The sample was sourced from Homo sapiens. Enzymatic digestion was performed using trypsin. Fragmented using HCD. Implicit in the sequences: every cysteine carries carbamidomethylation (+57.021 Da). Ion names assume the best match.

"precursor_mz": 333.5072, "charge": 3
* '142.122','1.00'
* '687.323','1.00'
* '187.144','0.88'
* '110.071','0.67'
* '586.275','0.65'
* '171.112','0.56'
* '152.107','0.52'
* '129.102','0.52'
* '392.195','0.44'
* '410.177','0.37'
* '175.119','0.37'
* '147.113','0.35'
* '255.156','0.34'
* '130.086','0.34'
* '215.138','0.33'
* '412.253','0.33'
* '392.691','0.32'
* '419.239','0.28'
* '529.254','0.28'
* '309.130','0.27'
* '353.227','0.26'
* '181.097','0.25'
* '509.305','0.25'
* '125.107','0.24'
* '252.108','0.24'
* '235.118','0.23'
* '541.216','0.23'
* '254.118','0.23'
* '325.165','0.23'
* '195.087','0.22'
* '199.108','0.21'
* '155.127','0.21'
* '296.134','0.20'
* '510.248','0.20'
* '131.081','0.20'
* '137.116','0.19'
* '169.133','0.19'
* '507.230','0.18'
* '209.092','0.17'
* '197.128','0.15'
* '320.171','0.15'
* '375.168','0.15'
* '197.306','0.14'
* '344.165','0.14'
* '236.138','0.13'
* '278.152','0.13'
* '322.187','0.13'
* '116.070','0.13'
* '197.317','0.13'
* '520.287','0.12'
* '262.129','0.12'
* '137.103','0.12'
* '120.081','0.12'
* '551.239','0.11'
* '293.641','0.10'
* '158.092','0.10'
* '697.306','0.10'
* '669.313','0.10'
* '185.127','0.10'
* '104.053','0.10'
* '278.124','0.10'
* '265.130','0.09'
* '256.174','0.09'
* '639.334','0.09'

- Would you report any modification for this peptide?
  No modification to report.

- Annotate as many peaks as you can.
  147.113  y1 +K
278.152  y2 +M
392.195  y3 +N
529.254  y4 +H
265.130  y4²⁺
586.275  y5 +G
293.641  y5²⁺
687.323  y6 +T
344.165  y6²⁺
392.691  y7²⁺ +P
262.129  y7³⁺
215.138  b2 +LT
129.102  y1-H2O
130.086  y1-NH3
375.168  y3-NH3
669.313  y6-H2O
197.128  b2-H2O
187.144  a2
278.124  internal-TGH-H2O
296.134  internal-TGH
309.130  internal-GHN
410.177  internal-TGHN
507.230  internal-PTGHN
104.053  immonium M
110.071  immonium H

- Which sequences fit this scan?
  LTPTGHNMK, probability 99%